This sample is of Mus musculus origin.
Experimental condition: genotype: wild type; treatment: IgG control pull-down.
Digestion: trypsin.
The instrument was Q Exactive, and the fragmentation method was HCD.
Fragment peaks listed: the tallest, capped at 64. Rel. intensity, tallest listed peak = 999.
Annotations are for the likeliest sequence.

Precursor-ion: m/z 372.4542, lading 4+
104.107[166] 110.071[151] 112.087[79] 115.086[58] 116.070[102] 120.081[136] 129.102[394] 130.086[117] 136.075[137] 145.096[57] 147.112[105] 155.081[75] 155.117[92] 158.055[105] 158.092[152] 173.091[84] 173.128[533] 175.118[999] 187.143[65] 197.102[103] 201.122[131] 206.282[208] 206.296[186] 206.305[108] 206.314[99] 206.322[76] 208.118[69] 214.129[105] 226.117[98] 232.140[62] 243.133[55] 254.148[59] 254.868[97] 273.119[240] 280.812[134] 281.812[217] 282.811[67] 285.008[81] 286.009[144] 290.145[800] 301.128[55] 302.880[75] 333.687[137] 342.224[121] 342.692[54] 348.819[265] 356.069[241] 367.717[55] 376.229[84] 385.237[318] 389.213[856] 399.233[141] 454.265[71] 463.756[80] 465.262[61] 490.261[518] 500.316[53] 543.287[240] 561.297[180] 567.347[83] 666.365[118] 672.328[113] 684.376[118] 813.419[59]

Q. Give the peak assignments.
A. {"175.12": "y1 +R", "290.15": "y2 +D", "389.21": "y3 +V", "490.26": "y4 +T", "561.30": "y5 +A", "214.13": "b2 +GR", "342.22": "b3 +K", "684.38": "b7", "342.69": "b7²⁺", "399.23": "b8²⁺ +L", "463.76": "b9²⁺ +E", "158.09": "y1-NH3", "273.12": "y2-NH3", "543.29": "y5-H2O", "672.33": "y6-H2O", "197.10": "b2-NH3", "666.37": "b7-H2O", "333.69": "b7-H2O²⁺", "145.10": "internal AT-CO", "155.08": "internal AT-H2O", "173.09": "internal AT", "173.13": "internal SL-CO", "201.12": "internal SL", "243.13": "internal LE", "112.09": "imm. R-NH3"}

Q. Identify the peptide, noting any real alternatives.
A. GRKPSASLEATVDR
Est. probability: 99%

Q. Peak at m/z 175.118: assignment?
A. What appears at m/z 175.118 is y1, namely the last residue (R), charge 1+.

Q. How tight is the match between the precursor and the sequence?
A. The deviation from the calculated m/z of 372.4548 is -1.5 ppm.